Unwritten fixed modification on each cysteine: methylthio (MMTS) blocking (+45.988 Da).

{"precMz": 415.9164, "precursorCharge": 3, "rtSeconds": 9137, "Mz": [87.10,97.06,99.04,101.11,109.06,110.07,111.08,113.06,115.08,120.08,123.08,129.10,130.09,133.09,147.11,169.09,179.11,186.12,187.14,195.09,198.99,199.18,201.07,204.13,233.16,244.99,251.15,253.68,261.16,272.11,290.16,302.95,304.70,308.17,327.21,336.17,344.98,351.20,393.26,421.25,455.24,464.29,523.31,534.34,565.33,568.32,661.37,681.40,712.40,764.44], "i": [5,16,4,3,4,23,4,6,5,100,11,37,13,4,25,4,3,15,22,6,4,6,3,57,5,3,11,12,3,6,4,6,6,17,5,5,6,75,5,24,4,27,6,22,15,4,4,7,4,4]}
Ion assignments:
101.11,imm. K
110.07,imm. H
120.08,imm. F
129.10,y1-H2O
130.09,y1-NH3
147.11,y1
186.12,y2-H2O
195.09,int HG
199.18,a2
204.13,y2
233.16,int LF-CO
251.15,int LH
261.16,int LF
308.17,int LHG
351.20,y3
393.26,a4
421.25,b4
455.24,int HGLF
464.29,y4
534.34,b5
565.33,y5
681.40,b6
712.40,y6
764.44,b7-H2O
Likeliest peptide: ILHGLFTLFGK [firm]
Modifications: none | Chemical formula: C62H96N14O13 | Backbone bonds with an ion: 7 of 10 | Protein match: Exocyst complex component SEC10 (SEC10, Q06245) | Location: 382-392 | Taxon: Saccharomyces cerevisiae

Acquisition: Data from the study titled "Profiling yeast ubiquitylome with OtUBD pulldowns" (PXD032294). Organism of origin: Saccharomyces cerevisiae. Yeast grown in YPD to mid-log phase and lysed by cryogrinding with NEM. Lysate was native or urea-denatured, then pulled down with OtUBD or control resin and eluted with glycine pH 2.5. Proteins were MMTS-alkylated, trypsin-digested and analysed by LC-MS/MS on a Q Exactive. The sample: material: whole cell lysate, affinity pulldown eluate; medium: YPD; time: mid-exponential phase. Proteins were cut into peptides with trypsin. Instrument for these spectra: Q Exactive.